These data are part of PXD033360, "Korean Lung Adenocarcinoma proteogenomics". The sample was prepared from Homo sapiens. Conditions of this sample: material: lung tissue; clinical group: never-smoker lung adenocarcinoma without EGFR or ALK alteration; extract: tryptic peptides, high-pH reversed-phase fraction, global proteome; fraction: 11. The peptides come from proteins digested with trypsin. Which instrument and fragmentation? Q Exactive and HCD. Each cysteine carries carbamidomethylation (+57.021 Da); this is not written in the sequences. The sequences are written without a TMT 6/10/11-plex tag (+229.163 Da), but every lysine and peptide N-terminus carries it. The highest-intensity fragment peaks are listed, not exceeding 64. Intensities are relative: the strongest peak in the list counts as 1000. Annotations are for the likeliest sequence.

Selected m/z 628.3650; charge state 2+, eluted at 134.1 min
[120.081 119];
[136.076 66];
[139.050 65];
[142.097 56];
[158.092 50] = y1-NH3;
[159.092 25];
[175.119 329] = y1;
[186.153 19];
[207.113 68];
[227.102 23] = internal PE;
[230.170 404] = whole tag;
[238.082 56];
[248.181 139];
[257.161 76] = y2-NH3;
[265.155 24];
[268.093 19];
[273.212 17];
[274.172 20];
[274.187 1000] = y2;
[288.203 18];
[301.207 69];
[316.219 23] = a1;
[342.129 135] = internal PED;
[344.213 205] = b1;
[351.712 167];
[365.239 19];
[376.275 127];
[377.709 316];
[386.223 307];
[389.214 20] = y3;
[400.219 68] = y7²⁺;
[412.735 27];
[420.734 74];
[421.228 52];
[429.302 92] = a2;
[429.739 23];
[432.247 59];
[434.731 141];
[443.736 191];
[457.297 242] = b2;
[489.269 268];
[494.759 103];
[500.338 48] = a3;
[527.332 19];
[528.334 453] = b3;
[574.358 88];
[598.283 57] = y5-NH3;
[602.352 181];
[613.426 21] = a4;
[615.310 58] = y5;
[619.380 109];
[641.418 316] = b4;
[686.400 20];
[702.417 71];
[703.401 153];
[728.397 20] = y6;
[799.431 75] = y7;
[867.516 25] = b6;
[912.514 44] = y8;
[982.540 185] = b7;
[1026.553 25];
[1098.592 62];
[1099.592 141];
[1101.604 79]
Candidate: NLALPEDVR [firm, 99%]
Precursor error: +1.6 ppm
Intensity explained: 52%
Cleavages seen: 7 of 8
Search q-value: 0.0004
From protein: Unconventional myosin-X (MYO10, Q9HD67)
Residues: 692-700
Taxon: Homo sapiens
Residues the ladder does not order: P5-E6